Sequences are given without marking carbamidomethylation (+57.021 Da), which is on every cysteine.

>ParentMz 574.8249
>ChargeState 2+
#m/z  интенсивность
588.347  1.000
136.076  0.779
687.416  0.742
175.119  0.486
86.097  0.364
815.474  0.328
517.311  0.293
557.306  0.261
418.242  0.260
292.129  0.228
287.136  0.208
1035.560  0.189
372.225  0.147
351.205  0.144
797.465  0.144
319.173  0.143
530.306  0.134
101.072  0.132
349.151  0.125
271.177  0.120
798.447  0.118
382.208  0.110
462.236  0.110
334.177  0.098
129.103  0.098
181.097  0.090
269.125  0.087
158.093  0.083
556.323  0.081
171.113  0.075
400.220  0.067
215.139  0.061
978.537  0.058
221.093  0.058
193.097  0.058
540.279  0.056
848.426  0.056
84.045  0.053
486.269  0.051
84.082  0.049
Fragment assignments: y1 = 175.119, y3 = 319.173, y4 = 418.242, y5 = 517.311, y6 = 588.347, y7 = 687.416, y8 = 815.474, y9 = 978.537, y10 = 1035.560, b2 = 171.113, b3 = 334.177, b4 = 462.236, y1-NH3 = 158.093, y8-H2O = 797.465, y8-NH3 = 798.447, internal GY-CO = 193.097, internal GY = 221.093, internal YQ = 292.129, internal GYQ = 349.151, imm(Q-NH3) = 84.045, imm(L/I) = 86.097, imm(Q) = 101.072, imm(Y) = 136.076
Top hit: LGYQVAVVSGR (confidence 98%)
Elemental formula: C51H85N15O15
Error: +0.3 ppm
Explained intensity: 76%
Backbone bonds with an ion: 9 of 10
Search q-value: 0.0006
Precursor neutral mass: 1147.635 Da
Residues whose order the peaks leave open: S9-G10

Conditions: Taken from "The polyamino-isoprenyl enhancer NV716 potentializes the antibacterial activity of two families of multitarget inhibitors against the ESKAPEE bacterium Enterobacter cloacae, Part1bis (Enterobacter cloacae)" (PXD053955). This sample is of Enterobacter cloacae origin. The sample: strain: ATCC 23355; material: cell lysate; extract: streptavidin enrichment of click-labelled proteins. Digest: trypsin. Which instrument? Q Exactive Plus. Fragment m/z values are singly charged equivalents where a charge could be assigned, and as recorded otherwise.